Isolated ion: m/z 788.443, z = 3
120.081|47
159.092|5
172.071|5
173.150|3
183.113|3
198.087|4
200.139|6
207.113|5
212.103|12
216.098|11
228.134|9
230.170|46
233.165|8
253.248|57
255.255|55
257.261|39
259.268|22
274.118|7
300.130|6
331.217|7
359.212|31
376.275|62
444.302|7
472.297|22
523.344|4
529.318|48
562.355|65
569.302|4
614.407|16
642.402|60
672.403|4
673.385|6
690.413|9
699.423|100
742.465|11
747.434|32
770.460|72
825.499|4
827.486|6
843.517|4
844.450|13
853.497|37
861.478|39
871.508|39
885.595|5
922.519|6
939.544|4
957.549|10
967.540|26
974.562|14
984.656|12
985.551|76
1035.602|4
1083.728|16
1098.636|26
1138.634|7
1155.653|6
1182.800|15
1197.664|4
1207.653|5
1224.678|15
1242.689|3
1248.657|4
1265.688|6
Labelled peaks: y1 +K(tmt) (376.275) | y2 +W (562.355) | y3 +Q (690.413) | y4 +G (747.434) | y5 +N (861.478) | y6 +I (974.562) | y9 +GSF (1265.688) | b1 +(tmt)-E (359.212) | b2 +I (472.297) | b3 +G (529.318) | b4 +L (642.402) | b5 +G (699.423) | b6 +A (770.460) | b7 +T (871.508) | b8 +N (985.551) | b9 +I (1098.636) | b10 +G (1155.653) | b11 +S (1242.689) | y3-H2O (672.403) | y3-NH3 (673.385) | y5-NH3 (844.450) | y9-NH3 (1248.657) | b7-H2O (853.497) | b8-H2O (967.540) | b10-NH3 (1138.634) | b11-H2O (1224.678) | a1 (331.217) | a2 (444.302) | a4 (614.407) | a6 (742.465) | a7 (843.517) | internal NG (172.071) | internal TN-H2O (198.087) | internal NI-CO (200.139) | internal TN (216.098) | internal NI (228.134) | internal NGQ (300.130) | imm(F) (120.081) | imm(W) (159.092) | whole tag (230.170)
Candidate peptides: {"(tmt)-EIGLGATNIGSFINGQWK(tmt)": 0.99}
PTMs: a TMT 6/10/11-plex tag on the N-terminus and a TMT 6/10/11-plex tag on K18
Formula: C102[13C]8H173N25[15N]2O30
Share of listed intensity explained: 76%
Precursor neutral mass: 2362.307 Da

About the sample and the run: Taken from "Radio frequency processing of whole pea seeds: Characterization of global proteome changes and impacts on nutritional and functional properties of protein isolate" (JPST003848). The sample was prepared from Lathyrus oleraceus subsp. oleraceus. Experimental condition: material: seed protein isolate. The proteins were cleaved with trypsin. For these measurements the instrument was Q Exactive.